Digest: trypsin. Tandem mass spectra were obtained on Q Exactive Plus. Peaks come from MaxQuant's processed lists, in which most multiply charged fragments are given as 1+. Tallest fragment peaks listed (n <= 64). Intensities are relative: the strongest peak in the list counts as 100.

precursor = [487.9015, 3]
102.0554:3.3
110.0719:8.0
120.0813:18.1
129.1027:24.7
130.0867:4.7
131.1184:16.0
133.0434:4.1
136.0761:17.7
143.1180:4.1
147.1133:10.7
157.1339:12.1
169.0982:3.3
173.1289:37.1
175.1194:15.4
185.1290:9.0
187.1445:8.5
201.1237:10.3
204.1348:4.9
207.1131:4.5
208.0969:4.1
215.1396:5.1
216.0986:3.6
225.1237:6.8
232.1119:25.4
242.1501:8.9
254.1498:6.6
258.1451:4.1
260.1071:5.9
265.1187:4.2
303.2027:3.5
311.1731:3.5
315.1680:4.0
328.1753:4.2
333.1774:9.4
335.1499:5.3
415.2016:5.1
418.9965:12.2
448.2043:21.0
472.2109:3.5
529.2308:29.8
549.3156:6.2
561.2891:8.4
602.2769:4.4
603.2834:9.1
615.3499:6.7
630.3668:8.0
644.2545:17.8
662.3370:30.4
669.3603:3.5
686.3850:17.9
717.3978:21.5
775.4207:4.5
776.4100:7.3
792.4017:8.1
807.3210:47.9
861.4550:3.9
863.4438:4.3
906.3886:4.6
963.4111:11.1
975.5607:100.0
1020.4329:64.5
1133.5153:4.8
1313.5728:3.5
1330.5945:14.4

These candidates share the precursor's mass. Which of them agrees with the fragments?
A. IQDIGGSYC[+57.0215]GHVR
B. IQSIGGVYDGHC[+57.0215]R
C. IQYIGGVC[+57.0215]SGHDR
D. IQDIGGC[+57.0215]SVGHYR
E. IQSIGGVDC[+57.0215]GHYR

Option B, IQSIGGVYDGHC[+57.0215]R. Totals of matched b and y ions: 2 for A, 12 for B, 2 for C, 2 for D and 7 for E.

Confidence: secure, 99%
Assignments: 175.1194 = y1 +R | 335.1499 = y2 +C[+57.0215] | 472.2109 = y3 +H | 529.2308 = y4 +G | 265.1187 = y4 2+ | 644.2545 = y5 +D | 807.3210 = y6 +Y | 906.3886 = y7 +V | 963.4111 = y8 +G | 1020.4329 = y9 +G | 1133.5153 = y10 +I | 242.1501 = b2 +IQ | 1330.5945 = y12-H2O | 225.1237 = b2-NH3 | 311.1731 = b3-H2O | 258.1451 = int SIG | 315.1680 = int SIGG | 110.0719 = imm H | 133.0434 = imm C(cam) | 136.0761 = imm Y